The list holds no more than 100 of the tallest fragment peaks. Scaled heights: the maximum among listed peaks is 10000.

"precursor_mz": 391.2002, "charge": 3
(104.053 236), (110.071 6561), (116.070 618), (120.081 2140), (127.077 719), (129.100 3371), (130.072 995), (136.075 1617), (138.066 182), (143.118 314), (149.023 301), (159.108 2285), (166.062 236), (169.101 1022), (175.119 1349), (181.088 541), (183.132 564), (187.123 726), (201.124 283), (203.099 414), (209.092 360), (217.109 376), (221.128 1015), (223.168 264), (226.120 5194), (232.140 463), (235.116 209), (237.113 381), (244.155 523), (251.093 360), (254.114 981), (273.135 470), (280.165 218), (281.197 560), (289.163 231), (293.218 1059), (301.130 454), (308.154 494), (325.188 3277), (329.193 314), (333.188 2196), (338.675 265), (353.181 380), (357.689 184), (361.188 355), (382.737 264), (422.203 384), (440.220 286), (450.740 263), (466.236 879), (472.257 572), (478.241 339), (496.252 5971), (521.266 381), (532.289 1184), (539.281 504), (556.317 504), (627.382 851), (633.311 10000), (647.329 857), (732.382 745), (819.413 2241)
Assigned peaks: 633.31 -> y5, 110.07 -> imm H, 496.25 -> y4, 226.12 -> a3, 325.19 -> a4, 819.41 -> y7, 333.19 -> y3, 136.08 -> imm Y, 175.12 -> y1, 254.11 -> b3, 732.38 -> y6, 539.28 -> b6, 308.15 -> y5-H2O²⁺, 273.14 -> internal-HY-CO, 232.14 -> y2, 301.13 -> internal-HY, 422.20 -> b5-H2O, 521.27 -> b6-H2O, 353.18 -> b4, 478.24 -> y4-H2O, 440.22 -> b5, 338.68 -> b7²⁺, 450.74 -> y8-H2O²⁺, 357.69 -> y6-H2O²⁺
Suggested sequence: GD[Dehydrated]VVSVHYTGR
Assignment confidence: 80%
Alternatives: n/a

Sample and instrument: The digestion used trypsin.